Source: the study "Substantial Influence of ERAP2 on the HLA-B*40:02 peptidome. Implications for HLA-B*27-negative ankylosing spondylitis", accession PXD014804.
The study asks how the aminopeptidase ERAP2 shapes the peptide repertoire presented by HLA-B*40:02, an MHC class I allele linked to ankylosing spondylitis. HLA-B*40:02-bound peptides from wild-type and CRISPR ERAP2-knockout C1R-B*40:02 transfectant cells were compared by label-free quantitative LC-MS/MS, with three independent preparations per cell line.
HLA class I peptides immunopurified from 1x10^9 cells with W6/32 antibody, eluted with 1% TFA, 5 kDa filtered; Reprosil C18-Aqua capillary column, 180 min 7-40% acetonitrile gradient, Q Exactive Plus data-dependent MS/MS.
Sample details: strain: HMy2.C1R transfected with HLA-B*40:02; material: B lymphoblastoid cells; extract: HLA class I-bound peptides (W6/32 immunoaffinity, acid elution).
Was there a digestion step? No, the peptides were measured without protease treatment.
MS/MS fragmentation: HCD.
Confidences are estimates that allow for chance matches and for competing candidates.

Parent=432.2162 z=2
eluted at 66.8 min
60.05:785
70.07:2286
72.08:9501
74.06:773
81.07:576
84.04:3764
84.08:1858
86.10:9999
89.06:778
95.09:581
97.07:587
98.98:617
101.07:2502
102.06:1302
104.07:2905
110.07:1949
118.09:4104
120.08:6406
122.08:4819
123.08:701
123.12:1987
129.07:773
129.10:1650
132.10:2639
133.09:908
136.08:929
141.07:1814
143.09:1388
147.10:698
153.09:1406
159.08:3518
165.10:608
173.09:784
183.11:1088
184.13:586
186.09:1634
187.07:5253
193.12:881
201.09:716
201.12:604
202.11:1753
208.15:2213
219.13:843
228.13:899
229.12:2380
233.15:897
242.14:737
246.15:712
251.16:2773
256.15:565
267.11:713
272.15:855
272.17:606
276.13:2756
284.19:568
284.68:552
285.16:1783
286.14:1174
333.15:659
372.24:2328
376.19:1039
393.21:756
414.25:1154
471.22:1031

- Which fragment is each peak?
  118.09 (y1), 246.15 (y2), 393.21 (y3), 187.07 (b2), 286.14 (b3), 471.22 (b5), 228.13 (y2-H2O), 229.12 (y2-NH3), 376.19 (y3-NH3), 159.08 (a2), 285.16 (int. VGQ), 333.15 (int. GQF), 72.08 (Imm-V), 84.04 (Imm-E-H2O), 101.07 (Imm-Q), 102.06 (Imm-E), 120.08 (Imm-F)

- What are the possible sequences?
  GEVGQFQV
How sure: probable, 95%

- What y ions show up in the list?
  y1, y2 and y3.

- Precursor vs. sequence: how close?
  Calculated m/z: 432.2165; error: -0.7 ppm.

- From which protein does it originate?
  Filamin-A (FLNA, P21333), residues 1176 to 1183.

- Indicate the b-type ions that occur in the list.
  b2, b3 and b5.